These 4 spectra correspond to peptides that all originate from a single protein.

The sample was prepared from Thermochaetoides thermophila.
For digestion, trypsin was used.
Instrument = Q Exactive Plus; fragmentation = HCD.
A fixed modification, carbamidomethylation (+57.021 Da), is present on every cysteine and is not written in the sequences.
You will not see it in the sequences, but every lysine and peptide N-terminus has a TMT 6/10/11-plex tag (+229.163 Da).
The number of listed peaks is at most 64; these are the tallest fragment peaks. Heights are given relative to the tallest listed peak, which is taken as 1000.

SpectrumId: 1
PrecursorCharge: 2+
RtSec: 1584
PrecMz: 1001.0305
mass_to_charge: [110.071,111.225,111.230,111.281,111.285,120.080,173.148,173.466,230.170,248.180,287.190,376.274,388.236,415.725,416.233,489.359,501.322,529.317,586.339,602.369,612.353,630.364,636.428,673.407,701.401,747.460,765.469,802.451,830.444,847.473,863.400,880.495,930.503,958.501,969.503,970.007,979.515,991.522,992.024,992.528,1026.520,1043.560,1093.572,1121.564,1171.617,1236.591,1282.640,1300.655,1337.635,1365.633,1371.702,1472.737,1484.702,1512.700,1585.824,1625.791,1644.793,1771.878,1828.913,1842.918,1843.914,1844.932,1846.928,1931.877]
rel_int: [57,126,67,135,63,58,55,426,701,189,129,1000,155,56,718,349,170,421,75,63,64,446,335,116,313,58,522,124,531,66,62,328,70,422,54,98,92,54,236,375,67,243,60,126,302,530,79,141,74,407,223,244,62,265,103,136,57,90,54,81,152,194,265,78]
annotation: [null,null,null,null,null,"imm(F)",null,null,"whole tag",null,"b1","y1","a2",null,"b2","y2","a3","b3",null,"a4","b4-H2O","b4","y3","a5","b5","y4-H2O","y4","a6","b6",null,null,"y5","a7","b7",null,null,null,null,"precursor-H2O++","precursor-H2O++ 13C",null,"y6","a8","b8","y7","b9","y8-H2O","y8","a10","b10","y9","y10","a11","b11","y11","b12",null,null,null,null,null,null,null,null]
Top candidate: GEITAEQYDEFIK - confident, 99%

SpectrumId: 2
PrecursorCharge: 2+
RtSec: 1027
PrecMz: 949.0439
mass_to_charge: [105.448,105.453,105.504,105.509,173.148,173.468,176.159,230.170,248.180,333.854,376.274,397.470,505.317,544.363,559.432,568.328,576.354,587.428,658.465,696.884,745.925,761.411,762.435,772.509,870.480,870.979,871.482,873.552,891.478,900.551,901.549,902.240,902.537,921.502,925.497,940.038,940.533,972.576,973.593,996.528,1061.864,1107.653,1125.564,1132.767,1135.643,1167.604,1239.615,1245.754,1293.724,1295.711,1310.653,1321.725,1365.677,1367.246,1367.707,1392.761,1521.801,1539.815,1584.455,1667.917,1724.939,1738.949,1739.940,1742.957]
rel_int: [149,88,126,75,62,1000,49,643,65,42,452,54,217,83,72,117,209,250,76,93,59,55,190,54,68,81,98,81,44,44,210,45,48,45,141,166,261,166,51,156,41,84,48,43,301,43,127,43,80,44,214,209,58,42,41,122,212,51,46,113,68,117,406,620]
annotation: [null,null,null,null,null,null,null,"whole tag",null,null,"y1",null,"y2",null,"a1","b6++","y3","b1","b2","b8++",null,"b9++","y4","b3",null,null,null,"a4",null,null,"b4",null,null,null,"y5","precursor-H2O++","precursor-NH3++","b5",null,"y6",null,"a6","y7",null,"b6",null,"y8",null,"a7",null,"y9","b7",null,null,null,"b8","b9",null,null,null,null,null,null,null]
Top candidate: KANEAYWAEK - confident, 99%

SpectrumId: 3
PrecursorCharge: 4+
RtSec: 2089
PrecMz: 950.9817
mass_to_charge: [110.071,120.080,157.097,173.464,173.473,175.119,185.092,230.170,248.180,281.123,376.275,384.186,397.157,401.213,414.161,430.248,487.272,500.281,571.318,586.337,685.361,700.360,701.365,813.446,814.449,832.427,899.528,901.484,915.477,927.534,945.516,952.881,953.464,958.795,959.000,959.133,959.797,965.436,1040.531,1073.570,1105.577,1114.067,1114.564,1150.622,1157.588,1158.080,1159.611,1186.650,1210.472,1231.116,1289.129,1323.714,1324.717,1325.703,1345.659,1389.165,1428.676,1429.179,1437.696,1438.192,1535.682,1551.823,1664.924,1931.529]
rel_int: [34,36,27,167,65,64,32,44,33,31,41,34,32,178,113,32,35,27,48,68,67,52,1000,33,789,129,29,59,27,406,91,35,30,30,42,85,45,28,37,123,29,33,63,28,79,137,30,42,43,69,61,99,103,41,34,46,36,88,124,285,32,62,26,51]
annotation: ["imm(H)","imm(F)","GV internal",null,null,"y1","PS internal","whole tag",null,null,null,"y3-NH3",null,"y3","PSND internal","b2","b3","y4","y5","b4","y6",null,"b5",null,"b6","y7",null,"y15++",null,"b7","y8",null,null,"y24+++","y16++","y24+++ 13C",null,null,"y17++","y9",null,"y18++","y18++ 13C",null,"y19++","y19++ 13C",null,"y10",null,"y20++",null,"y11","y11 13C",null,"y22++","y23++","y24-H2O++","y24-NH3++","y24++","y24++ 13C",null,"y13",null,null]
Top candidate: EAGVDIIPSNDFSFYDHILDHIQLFNAVPER - confident, 99%

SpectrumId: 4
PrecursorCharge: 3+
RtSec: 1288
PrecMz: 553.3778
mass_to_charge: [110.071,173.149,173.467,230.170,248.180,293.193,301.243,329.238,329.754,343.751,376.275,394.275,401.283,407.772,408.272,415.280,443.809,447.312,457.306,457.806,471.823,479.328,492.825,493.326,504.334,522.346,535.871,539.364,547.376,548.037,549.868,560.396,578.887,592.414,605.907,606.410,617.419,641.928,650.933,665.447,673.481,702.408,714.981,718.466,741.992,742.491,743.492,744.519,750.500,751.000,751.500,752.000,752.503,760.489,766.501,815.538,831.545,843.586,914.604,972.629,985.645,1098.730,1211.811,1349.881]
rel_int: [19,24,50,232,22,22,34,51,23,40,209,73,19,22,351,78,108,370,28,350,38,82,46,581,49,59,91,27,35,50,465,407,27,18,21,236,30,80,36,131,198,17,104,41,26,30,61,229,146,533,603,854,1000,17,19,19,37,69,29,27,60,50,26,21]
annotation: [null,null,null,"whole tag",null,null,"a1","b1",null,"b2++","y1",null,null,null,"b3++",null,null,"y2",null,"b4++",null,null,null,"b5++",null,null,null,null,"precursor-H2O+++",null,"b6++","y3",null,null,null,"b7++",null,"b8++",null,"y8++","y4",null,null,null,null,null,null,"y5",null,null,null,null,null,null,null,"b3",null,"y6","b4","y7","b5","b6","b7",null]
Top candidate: VKEVAILAK - confident, 99%

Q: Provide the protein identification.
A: 5-methyltetrahydropteroyltriglutamate--homocysteine S-methyltransferase (CTHT_0023250, G0S4R4, Chaetomium thermophilum).

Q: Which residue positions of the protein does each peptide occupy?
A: KANEAYWAEK (20-29), EAGVDIIPSNDFSFYDHILDHIQLFNAVPER (52-82), VKEVAILAK (361-369), GEITAEQYDEFIK (460-472).

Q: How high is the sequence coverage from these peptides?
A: 63 of 769 residues; coverage 8%.